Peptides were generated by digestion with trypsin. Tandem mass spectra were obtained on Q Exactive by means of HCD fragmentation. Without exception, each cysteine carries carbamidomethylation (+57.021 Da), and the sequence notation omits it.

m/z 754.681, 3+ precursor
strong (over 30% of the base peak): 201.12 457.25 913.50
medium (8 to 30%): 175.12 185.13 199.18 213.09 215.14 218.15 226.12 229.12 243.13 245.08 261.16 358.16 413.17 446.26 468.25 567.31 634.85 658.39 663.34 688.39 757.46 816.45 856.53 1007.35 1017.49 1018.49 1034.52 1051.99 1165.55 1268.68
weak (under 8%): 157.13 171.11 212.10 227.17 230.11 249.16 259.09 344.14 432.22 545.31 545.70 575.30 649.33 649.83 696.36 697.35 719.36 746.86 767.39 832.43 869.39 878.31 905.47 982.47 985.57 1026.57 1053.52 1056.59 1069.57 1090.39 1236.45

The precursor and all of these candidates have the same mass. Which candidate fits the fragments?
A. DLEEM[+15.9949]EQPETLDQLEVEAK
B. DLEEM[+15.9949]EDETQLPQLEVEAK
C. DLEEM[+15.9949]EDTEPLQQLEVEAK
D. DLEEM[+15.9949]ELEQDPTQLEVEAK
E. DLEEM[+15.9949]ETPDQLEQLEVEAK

B fits best. Tally of matched b and y ions: 7 for A, 13 for B, 8 for C, 7 for D and 7 for E.

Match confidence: 0.99
Assignments: 218.15 y2, 446.26 y4, 575.30 y5, 688.39 y6, 816.45 y7, 913.50 y8, 457.25 y8²⁺, 1026.57 y9, 229.12 b2, 358.16 b3, 878.31 b7, 1007.35 b8, 1236.45 b10, 1090.39 b9-H2O, 201.12 a2, 212.10 internal-TQ-H2O, 215.14 internal-LE-CO, 226.12 internal-PQ, 230.11 internal-TQ, 243.13 internal-LE, 245.08 internal-ED, 259.09 internal-EE, 468.25 internal-PQLE, 567.31 internal-PQLEV, 696.36 internal-PQLEVE